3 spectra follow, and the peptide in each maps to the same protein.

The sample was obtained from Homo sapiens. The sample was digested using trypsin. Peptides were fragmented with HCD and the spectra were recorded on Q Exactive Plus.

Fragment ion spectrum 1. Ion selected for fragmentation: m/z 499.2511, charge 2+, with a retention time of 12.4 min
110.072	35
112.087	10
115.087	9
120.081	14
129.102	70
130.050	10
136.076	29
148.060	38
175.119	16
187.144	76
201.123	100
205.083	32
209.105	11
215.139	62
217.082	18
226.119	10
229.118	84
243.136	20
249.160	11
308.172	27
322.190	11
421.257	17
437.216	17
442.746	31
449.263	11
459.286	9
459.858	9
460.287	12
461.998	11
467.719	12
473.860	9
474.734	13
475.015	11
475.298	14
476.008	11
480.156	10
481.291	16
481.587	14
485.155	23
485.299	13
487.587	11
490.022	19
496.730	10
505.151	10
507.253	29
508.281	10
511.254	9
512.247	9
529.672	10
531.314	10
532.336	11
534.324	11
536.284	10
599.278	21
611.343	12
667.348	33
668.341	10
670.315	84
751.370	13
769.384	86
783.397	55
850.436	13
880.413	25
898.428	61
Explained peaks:
* 148.060 = y1
* 205.083 = y2
* 599.278 = y6
* 670.315 = y7
* 769.384 = y8
* 898.428 = y9
* 229.118 = b2
* 536.284 = b5
* 850.436 = b9
* 130.050 = y1-H2O
* 751.370 = y8-H2O
* 880.413 = y9-H2O
* 201.123 = a2
* 209.105 = int. AH
* 308.172 = int. VAH
* 322.190 = int. AHI
* 421.257 = int. VAHI
* 437.216 = int. EVAH
* 110.072 = immonium H
Peptide call: VEVAHISGGE, very high

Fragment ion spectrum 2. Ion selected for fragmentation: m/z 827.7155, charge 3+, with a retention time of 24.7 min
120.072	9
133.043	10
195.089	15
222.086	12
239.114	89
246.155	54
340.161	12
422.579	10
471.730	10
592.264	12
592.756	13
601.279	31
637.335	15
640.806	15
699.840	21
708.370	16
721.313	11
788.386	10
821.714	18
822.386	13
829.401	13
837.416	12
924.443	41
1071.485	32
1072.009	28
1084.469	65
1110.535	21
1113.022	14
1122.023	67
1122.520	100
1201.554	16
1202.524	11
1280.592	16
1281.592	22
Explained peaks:
* 246.155 = y2
* 637.335 = y5
* 708.370 = y6
* 837.416 = y7
* 924.443 = y8
* 1084.469 = y9
* 592.264 = y10++
* 1280.592 = y11
* 640.806 = y11++
* 1071.485 = y18++
* 1122.023 = y19++
* 239.114 = b2
* 340.161 = b3
* 471.730 = b8++
* 1201.554 = b10
* 601.279 = b10++
* 1113.022 = y19-H2O++
* 592.756 = b10-NH3++
* 1281.592 = b11-NH3
* 821.714 = prec-H2O+++
* 133.043 = immonium C(cam)
* 1122.520 = y19++ isotope
Peptide call: THTGERPYVC(+57.02)PVC(+57.02)SEAYIDAR, very high

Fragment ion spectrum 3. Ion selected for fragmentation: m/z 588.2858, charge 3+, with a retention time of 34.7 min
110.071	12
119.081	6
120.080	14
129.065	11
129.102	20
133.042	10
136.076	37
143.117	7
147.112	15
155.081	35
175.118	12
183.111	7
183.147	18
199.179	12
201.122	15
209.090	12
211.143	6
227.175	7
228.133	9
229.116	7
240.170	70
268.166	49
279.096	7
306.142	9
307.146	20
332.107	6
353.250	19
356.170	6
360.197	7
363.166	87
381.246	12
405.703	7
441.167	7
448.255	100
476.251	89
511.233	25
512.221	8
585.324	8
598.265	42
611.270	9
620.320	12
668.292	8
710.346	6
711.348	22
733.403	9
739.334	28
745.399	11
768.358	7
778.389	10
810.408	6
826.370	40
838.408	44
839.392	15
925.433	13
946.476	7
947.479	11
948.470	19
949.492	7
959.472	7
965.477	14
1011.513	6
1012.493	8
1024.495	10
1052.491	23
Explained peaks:
* 147.112 = y1
* 307.146 = y2
* 511.233 = y4
* 598.265 = y5
* 711.348 = y6
* 356.170 = y6++
* 826.370 = y7
* 925.433 = y8
* 1024.495 = y9
* 768.358 = y14++
* 129.065 = b2
* 228.133 = b3
* 668.292 = b7
* 739.334 = b8
* 838.408 = b9
* 1052.491 = b11
* 129.102 = y1-H2O
* 810.408 = a9
* 441.167 = int. SSHE
* 110.071 = immonium H
* 120.080 = immonium F
* 133.042 = immonium C(cam)
Peptide call: GAVSSHEAVVDLSGFC(+57.02)K, very high

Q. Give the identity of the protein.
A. Zinc finger and BTB domain-containing protein 11 (ZBTB11, O95625).

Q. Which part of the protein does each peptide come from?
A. GAVSSHEAVVDLSGFCK (247-263), THTGERPYVCPVCSEAYIDAR (907-927), VEVAHISGGE (1044-1053).

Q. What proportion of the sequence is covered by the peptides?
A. 48 of 1053 amino acid residues (5%).